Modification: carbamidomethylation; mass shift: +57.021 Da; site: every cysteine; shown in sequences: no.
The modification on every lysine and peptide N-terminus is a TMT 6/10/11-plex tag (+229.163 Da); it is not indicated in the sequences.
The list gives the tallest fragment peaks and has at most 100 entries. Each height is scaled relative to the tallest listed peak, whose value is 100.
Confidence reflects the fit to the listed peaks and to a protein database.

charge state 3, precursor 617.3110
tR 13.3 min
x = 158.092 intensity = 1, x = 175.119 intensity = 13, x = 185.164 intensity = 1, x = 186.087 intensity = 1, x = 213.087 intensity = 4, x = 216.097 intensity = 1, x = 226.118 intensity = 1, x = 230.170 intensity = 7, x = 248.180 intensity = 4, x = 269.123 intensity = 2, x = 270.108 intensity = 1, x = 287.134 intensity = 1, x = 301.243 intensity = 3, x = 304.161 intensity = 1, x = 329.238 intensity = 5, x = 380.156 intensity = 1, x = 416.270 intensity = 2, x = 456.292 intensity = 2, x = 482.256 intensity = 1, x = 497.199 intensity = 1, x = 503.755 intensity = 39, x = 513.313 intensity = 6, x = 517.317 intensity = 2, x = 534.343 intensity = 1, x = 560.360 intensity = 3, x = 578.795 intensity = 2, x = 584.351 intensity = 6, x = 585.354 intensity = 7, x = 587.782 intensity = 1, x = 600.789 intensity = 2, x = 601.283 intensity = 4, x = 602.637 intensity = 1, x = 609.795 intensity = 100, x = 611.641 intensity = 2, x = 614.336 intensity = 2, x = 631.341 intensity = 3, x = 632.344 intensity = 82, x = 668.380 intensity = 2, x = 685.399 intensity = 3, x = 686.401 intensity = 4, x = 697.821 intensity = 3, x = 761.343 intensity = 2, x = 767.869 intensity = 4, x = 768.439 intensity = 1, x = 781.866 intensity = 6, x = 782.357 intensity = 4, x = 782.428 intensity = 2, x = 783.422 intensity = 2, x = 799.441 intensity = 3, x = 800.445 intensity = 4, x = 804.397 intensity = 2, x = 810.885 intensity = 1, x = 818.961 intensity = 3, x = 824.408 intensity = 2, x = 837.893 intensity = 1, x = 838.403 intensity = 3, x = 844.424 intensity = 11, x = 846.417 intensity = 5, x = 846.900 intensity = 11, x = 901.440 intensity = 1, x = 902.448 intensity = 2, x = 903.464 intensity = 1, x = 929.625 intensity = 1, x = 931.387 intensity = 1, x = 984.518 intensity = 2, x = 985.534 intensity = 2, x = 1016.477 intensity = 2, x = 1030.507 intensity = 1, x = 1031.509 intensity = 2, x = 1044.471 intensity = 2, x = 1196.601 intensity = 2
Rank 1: no peptide assigned
Measured neutral mass: 1848.911 Da

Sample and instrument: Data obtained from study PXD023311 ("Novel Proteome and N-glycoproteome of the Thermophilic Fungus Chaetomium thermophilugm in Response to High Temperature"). Source species: Thermochaetoides thermophila. The sample: strain: CGMCC 3.17990; material: mycelium; medium: CCM medium; time: 3 days growth; temperature: 30, 50 and 55 °C mixed in one TMT set; fraction: 8. Digest: trypsin. Instrument: Q Exactive Plus, HCD.